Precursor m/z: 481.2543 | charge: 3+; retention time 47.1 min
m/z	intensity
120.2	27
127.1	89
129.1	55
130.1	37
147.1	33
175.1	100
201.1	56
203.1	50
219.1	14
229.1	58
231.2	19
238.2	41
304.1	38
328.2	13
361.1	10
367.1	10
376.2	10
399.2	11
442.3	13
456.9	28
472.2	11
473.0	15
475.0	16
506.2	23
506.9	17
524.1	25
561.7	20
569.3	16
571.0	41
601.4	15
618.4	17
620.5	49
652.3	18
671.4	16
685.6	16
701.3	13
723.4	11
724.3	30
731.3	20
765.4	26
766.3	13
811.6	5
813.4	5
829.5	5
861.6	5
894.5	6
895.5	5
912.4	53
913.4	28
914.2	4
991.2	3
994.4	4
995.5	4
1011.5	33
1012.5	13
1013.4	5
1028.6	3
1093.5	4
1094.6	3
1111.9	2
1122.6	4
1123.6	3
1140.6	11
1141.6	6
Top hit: AMVEVFLERGYK
Match confidence: 99%
Monoisotopic mass: 1440.7435 Da; Precursor error: -1.7 ppm; Intensity explained: 45%; Cleavages seen: 8 of 11; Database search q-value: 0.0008; Residues whose order the peaks leave open: A1-M2, E8-R9, G10-Y11
Peak annotations:
175.1: a2
129.1: y1-H2O
912.4: y7
203.1: b2
620.5: y10++
571.0: y9++
1011.5: y8
147.1: y1
456.9: y7++
913.4: y7 M+1
765.4: y6
506.2: y8++ or y4-NH3
652.3: y5
1012.5: y8 M+1
766.3: y6 M+1
1140.6: y9
367.1: y3
894.5: y7-H2O
1141.6: y9 M+1
1122.6: y9-H2O
994.4: y8-NH3

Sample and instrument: Peptides were produced with trypsin as the protease. Setup: Orbitrap Fusion, HCD. Fragment m/z values are accurate only to about 0.5.